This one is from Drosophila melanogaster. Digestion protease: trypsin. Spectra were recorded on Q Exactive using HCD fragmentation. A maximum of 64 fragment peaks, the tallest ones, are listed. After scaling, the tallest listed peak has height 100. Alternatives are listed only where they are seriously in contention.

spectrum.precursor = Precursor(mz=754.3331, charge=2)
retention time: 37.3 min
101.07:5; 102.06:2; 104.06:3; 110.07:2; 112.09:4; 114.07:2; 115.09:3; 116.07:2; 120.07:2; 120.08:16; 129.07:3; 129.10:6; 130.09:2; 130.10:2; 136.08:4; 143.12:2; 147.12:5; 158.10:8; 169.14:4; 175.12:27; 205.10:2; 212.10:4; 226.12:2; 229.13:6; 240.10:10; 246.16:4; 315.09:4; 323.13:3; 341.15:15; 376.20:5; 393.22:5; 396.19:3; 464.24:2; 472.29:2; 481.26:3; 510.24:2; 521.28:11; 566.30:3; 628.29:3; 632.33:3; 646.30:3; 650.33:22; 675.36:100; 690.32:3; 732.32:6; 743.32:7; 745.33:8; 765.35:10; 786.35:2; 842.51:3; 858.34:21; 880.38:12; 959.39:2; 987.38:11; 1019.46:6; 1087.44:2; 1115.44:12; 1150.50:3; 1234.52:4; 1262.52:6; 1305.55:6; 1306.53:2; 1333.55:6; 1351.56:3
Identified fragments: 104.06 immonium M | 120.08 immonium F | 158.10 y1-NH3 | 175.12 y1 | 212.10 a2 | 229.13 y2-NH3 | 240.10 b2 | 246.16 y2 | 323.13 b3-H2O | 341.15 b3 | 376.20 y3-NH3 | 393.22 y3 | 510.24 y8-NH3++ | 521.28 y4 | 628.29 b5 | 650.33 y5 | 743.32 b6 | 745.33 p-H2O++ | 765.35 y6 | 858.34 b7 | 880.38 y7 | 959.39 a8 | 987.38 b8 | 1019.46 y8-NH3 | 1087.44 a9 | 1115.44 b9 | 1150.50 y9-NH3 | 1234.52 a10 | 1262.52 b10 | 1305.55 a11 | 1333.55 b11
Likeliest peptide: [Gln->pyro-Glu]-QQTMRDDEQFAR
Assignment confidence: very high
Not ruled out: -
Calculated mass: 1506.6521 Da
Mass error: -0.3 ppm
Cleavages seen: 9 of 11
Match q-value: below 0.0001
Stretches of unproven order: Q1-Q2, M4-R5